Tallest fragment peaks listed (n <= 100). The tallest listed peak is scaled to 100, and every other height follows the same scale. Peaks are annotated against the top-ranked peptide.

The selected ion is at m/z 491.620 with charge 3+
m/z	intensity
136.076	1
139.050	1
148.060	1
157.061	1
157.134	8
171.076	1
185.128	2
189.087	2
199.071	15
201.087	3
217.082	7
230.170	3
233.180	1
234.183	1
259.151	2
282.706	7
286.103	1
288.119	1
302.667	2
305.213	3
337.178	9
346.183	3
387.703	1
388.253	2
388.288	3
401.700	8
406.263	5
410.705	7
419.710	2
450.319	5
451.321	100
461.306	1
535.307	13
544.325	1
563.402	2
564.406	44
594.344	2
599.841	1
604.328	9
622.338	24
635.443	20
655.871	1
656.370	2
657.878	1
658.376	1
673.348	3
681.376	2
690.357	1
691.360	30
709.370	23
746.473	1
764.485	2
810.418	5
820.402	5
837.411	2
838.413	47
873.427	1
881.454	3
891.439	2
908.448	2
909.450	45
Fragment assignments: y1 = 451.321, y2 = 564.406, y2²⁺ = 282.706, y3 = 635.443, y4 = 764.485, b1 = 406.263, b2 = 535.307, b3 = 622.338, b4 = 709.370, b5 = 838.413, b6 = 909.450, y4-H2O = 746.473, b3-H2O = 604.328, b4-H2O = 691.360, b5-H2O = 820.402, b6-H2O = 891.439, a3 = 594.344, a4 = 681.376, a5 = 810.418, a6 = 881.454, int(AL-CO) = 157.134, int(AL) = 185.128, int(ES-CO) = 189.087, int(ES-H2O) = 199.071, int(EA) = 201.087, int(ES) = 217.082, int(SEA) = 288.119, intact tag = 305.213
What it could be:
* [TMTpro]-TESSEALK[TMTpro], probability 0.99
Elemental formula: C51[13C]14H111N11[15N]4O22
Theoretical neutral mass: 1471.8379 Da
Explained intensity: 85%
Bond coverage: 7 of 7
Protein match: Microtubule-associated protein 1A (Map1a, Q9QYR6)
Position in protein: 382-389
Organism: Mus musculus
Precursor neutral mass: 1471.838 Da
Residues whose order the peaks leave open: none

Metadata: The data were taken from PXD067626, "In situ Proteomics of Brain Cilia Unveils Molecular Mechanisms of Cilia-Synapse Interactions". This sample is of Mus musculus origin. Sample details: extract: streptavidin-enriched biotinylated proteins; fraction: fraction 3. Protease used: trypsin. The method of fragmentation was HCD.